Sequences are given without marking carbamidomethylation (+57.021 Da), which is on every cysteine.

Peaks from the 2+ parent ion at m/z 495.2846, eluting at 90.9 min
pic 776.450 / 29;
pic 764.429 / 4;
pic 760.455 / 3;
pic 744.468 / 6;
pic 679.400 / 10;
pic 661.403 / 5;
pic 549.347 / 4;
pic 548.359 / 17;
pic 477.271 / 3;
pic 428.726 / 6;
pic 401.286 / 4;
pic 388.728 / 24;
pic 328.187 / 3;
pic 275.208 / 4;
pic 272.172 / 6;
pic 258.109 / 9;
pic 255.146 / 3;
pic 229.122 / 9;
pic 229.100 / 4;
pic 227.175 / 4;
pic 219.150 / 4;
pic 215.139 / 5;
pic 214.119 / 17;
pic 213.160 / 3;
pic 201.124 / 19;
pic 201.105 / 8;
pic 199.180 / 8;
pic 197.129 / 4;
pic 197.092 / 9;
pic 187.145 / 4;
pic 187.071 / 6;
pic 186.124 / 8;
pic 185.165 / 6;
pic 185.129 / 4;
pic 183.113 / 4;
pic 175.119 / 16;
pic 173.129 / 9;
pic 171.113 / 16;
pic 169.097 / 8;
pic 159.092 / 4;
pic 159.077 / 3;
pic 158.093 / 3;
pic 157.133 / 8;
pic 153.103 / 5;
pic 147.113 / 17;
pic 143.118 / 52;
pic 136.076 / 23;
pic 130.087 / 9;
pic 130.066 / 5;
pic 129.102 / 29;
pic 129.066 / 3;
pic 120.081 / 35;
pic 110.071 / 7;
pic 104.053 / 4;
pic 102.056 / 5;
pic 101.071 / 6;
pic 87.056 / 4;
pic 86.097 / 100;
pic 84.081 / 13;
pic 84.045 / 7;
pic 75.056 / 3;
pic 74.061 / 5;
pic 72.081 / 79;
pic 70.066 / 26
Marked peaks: 175.119: y1 | 401.286: y3 | 548.359: y4 | 679.400: y5 | 776.450: y6 | 388.728: y6^2 | 214.119: b2 | 158.093: y1-NH3 | 197.092: b2-NH3 | 186.124: a2 | 199.180: int IL-CO | 201.105: int PM-CO | 227.175: int IL | 229.100: int PM | 70.066: immonium P | 72.081: immonium V | 86.097: immonium L/I | 87.056: immonium N | 104.053: immonium M | 120.081: immonium F
Leading candidate: VNPMFILR 99%
Molecular formula: C46H76N12O10S
Calculated monoisotopic mass: 988.5528 Da
Mass error: +1.9 ppm

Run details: Proteins were proteolysed with trypsin.